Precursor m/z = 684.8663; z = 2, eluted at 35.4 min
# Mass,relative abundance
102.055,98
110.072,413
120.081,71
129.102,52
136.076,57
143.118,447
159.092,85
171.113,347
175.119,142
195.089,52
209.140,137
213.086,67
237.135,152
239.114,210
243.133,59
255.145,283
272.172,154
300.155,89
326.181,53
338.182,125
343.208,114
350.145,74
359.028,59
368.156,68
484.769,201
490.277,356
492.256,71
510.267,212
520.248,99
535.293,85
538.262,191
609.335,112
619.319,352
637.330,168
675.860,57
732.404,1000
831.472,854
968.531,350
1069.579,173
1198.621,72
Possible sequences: {"GLETHVIEFAPR": "99%"}
Mods: none
Elemental formula: C62H97N17O18
Monoisotopic mass: 1367.7197 Da
Cleavages seen: 10 of 11
Observed mass: 1367.718 Da
Specificity: one end was not made by the enzyme
Residues whose order the peaks leave open: G1-L2
Peak annotations: 175.119 is y1; 272.172 is y2; 343.208 is y3; 490.277 is y4; 619.319 is y5; 732.404 is y6; 831.472 is y7; 968.531 is y8; 484.769 is y8^2; 1069.579 is y9; 535.293 is y9^2; 1198.621 is y10; 171.113 is b2; 300.155 is b3; 538.262 is b5; 637.330 is b6; 255.145 is y2-NH3; 326.181 is y3-NH3; 520.248 is b5-H2O; 143.118 is a2; 510.267 is a5; 609.335 is a6; 675.860 is p-H2O^2; 209.140 is int. HV-CO; 237.135 is int. HV; 239.114 is int. TH; 243.133 is int. LE; 338.182 is int. THV; 350.145 is int. ETH-H2O; 368.156 is int. ETH; 102.055 is imm. E; 110.072 is imm. H; 120.081 is imm. F

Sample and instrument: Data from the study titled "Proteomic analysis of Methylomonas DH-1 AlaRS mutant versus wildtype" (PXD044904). The analysed material came from Methylomonas sp. Recorded for this sample: strain: DH-1; material: cells; medium: nitrate mineral salts medium with 20% methane. Cleaved with trypsin. Instrument = Q Exactive Plus; fragmentation = HCD.